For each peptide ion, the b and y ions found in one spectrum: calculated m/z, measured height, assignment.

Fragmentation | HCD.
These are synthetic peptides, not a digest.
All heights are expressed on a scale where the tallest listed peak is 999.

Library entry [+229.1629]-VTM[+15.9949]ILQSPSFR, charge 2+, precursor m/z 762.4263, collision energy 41
<peaks>
175.119 869 <y1>
322.187 180 <y2>
329.239 999 <b1>
409.219 30 <y3>
430.286 529 <b2>
506.272 579 <y4>
577.322 210 <b3>
593.304 250 <y5>
690.406 200 <b4>
721.363 170 <y6>
803.490 80 <b5>
834.447 290 <y7>
947.531 230 <y8>
1018.580 30 <b7>
</peaks>

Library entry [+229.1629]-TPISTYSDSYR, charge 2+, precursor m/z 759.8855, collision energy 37
<peaks>
175.119 519 <y1>
331.218 769 <b1>
338.182 80 <y2>
425.214 999 <y3>
540.241 50 <y4>
541.355 150 <b3>
627.273 60 <y5>
628.387 120 <b4>
729.434 170 <b5>
790.337 80 <y6>
891.384 110 <y7>
978.416 300 <y8>
1091.500 90 <y9>
1094.557 190 <b8>
1181.589 50 <b9>
1188.553 929 <y10>
</peaks>

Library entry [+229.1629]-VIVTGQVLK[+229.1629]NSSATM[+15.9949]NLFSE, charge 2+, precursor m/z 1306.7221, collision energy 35
<peaks>
235.092 30 <y2>
329.239 909 <b1>
382.161 50 <y3>
442.323 999 <b2>
541.391 689 <b3>
642.439 310 <b4>
699.460 230 <b5>
755.990 210 <b10 2+>
799.506 230 <b11 2+>
827.519 420 <b6>
843.022 160 <b12 2+>
878.540 190 <b13 2+>
926.587 350 <b7>
929.064 350 <b14 2+>
1002.582 80 <b15 2+>
1039.671 220 <b8>
1059.603 300 <b16 2+>
1116.145 120 <b17 2+>
1189.680 60 <b18 2+>
1396.929 120 <b9>
</peaks>

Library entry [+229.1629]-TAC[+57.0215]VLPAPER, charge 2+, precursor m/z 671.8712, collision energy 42
<peaks>
175.119 939 <y1>
304.162 20 <y2>
331.218 340 <b1>
401.214 220 <y3>
402.255 260 <b2>
472.251 50 <y4>
562.286 999 <b3>
569.304 410 <y5>
661.354 789 <b4>
682.388 150 <y6>
774.438 529 <b5>
781.457 90 <y7>
871.491 40 <b6>
941.487 100 <y8>
942.528 110 <b7>
1012.524 150 <y9>
</peaks>

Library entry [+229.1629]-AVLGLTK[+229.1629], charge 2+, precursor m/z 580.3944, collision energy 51
<peaks>
301.207 999 <b1>
376.276 190 <y1>
400.276 450 <b2>
477.323 100 <y2>
513.360 160 <b3>
570.381 210 <b4>
647.429 60 <y4>
683.465 30 <b5>
760.513 30 <y5>
</peaks>

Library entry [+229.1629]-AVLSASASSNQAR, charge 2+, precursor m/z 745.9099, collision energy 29
<peaks>
175.119 490 <y1>
246.156 40 <y2>
301.207 769 <b1>
374.215 50 <y3>
400.276 999 <b2>
488.258 40 <y4>
513.360 669 <b3>
575.290 70 <y5>
600.392 350 <b4>
662.322 130 <y6>
671.429 270 <b5>
733.359 150 <y7>
758.461 220 <b6>
820.391 290 <y8>
829.498 200 <b7>
891.428 250 <y9>
916.530 110 <b8>
978.460 569 <y10>
1003.562 40 <b9>
1091.544 500 <y11>
1117.605 60 <b10>
1190.612 290 <y12>
1245.664 30 <b11>
1316.701 100 <b12>
</peaks>

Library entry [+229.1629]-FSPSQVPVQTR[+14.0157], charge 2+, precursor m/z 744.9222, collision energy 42
<peaks>
189.135 999 <y1>
290.182 100 <y2>
377.239 919 <b1>
418.241 70 <y3>
464.271 759 <b2>
517.309 40 <y4>
614.362 500 <y5>
648.355 250 <b4>
713.430 140 <y6>
776.414 839 <b5>
841.489 50 <y7>
875.482 370 <b6>
928.521 90 <y8>
972.535 20 <b7>
1025.574 320 <y9>
1071.604 30 <b8>
1112.606 190 <y10>
1300.710 20 <b10>
</peaks>

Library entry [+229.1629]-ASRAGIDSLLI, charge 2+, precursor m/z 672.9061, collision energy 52
<peaks>
132.102 90 <y1>
245.186 50 <y2>
301.207 290 <b1>
336.703 120 <b5 2+>
388.239 160 <b2>
393.245 50 <b6 2+>
450.759 999 <b7 2+>
494.275 90 <b8 2+>
544.340 70 <b3>
615.378 20 <b4>
672.399 100 <b5>
673.413 60 <y6>
785.483 50 <b6>
900.510 290 <b7>
987.542 30 <b8>
</peaks>

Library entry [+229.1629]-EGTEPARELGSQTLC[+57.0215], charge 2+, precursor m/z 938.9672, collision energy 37
<peaks>
179.048 909 <y1>
292.133 330 <y2>
359.213 629 <b1>
393.180 70 <y3>
416.234 180 <b2>
485.761 140 <b7 2+>
517.282 270 <b3>
521.239 30 <y4>
550.283 180 <b8 2+>
606.825 90 <b9 2+>
635.335 80 <b10 2+>
646.325 999 <b4>
678.852 110 <b11 2+>
742.881 460 <b12 2+>
743.377 480 <b5>
778.376 20 <y7>
793.405 709 <b13 2+>
814.414 200 <b6>
849.947 340 <b14 2+>
1063.520 40 <y9>
1099.558 50 <b8>
1212.642 20 <b9>
1231.610 330 <y11>
1360.653 30 <y12>
1461.700 30 <y13>
1518.722 90 <y14>
</peaks>